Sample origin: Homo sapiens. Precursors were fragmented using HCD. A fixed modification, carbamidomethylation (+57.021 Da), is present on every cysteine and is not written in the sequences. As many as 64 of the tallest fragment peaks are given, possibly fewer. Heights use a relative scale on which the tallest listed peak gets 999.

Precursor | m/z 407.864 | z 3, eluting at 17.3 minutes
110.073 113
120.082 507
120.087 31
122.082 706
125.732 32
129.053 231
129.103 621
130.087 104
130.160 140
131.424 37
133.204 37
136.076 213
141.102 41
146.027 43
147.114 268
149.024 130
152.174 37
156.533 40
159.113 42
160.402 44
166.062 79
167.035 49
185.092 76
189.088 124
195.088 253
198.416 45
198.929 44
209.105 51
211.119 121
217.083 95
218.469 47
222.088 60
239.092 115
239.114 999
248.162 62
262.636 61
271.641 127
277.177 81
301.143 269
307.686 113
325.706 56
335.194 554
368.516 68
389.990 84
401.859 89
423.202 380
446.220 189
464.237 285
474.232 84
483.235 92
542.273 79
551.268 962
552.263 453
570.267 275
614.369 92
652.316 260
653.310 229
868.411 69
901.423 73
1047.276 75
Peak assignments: y1 +K 147.11, y2 +T 248.16, y3 +S 335.19, y4 +E 464.24, y5 +S 551.27, y6 +T 652.32, b2 +TH 239.11, b4 +PS 423.20, b5 +F 570.27, y1-H2O 129.10, y1-NH3 130.09, y4-H2O 446.22, y8-H2O 868.41, y9-H2O++ 483.24, b5-H2O 552.26, b6-H2O 653.31, a2 211.12, a5 542.27, prec-H2O+++ 401.86, internal-PS 185.09, internal-TS 189.09, internal-SE 217.08, immonium H 110.07, immonium F 120.08
Call: THPSFTSESTK
P(correct): 0.99
Modifications: none
Chemical formula: C52H80N14O20
Calculated monoisotopic mass: 1220.5673 Da
Intensity explained: 65%
Backbone bonds with an ion: 8 of 10
Source protein: DNA polymerase beta (POLB, P06746)
Residues: 196-206
Protein's organism: Homo sapiens